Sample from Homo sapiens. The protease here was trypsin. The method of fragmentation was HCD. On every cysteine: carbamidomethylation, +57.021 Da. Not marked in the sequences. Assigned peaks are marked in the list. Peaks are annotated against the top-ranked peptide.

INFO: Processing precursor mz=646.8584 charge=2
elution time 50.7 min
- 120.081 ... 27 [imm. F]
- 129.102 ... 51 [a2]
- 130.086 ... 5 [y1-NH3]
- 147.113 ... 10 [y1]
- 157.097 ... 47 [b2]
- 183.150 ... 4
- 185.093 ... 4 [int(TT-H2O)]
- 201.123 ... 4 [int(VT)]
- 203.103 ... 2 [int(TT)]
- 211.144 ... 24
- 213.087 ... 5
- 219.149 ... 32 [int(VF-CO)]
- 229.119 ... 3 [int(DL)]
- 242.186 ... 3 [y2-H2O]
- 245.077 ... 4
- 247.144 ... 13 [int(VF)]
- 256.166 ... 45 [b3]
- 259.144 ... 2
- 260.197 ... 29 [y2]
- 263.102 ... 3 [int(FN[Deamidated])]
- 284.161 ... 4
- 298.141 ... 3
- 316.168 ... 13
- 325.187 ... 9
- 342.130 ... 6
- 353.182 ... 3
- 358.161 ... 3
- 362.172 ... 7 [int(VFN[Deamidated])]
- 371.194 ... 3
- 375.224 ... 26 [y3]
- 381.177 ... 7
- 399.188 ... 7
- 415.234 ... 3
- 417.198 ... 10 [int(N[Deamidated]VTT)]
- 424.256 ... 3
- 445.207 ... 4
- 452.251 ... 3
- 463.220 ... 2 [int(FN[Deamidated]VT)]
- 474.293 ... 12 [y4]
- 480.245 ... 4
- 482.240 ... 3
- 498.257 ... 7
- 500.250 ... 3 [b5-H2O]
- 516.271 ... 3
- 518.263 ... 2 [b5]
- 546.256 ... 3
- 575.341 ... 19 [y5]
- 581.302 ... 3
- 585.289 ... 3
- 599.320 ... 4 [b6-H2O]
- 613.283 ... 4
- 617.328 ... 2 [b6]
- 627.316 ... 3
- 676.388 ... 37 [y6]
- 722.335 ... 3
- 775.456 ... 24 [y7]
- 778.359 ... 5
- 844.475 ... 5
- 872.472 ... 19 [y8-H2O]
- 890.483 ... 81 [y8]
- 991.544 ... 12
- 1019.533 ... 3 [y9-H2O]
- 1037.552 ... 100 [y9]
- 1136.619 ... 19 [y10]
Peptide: GVVFN[Deamidated]VTTVDLK - 0.99
Mods: deamidation on N5
Chemical formula: C59H97N13O19
Monoisotopic mass: 1291.7024 Da
Source protein: Chloride intracellular channel protein 5 (CLIC5, Q9NZA1)
Protein positions: 205-216
Stretches of unproven order: G1-V2